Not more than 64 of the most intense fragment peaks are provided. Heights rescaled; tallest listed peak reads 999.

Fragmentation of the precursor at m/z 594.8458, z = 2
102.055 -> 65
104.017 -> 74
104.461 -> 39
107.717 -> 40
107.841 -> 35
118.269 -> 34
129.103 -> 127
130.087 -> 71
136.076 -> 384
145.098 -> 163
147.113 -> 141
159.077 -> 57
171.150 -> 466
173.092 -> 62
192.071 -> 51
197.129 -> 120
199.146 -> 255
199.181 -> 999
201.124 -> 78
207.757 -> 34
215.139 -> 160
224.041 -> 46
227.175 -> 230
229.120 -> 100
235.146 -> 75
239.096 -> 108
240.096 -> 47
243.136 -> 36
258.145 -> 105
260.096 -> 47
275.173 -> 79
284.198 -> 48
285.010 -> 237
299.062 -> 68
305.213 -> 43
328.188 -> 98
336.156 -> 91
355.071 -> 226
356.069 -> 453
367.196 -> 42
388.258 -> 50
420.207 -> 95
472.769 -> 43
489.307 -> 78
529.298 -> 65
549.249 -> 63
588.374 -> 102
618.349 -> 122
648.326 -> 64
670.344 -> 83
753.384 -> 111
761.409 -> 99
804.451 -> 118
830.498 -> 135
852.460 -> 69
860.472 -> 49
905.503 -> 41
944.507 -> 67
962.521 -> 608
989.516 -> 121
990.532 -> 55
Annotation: y1 147.113; y2 275.173; y3 388.258; y4 489.307; y5 618.349; y7 804.451; y8 905.503; y9 962.521; b2 227.175; b3 284.198; y1-H2O 129.103; y1-NH3 130.087; y2-NH3 258.145; y9-H2O 944.507; y10-H2O++ 529.298; a2 199.181; imm E 102.055
Suggested sequence: LLGTSVETIQK
How sure: 99%
PTMs: none | Theoretical neutral mass: 1187.6762 Da | Mass error: +0.8 ppm | Cleavages seen: 8 of 10 | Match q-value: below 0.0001 | From protein: Carbamoyl phosphate synthase arginine-specific large chain (carB, P18185) | Protein's organism: Bacillus subtilis

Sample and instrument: The biological material was derived from Bacillus subtilis subsp. subtilis str. 168. Digestion of the proteins employed trypsin. MS/MS acquired on Q Exactive.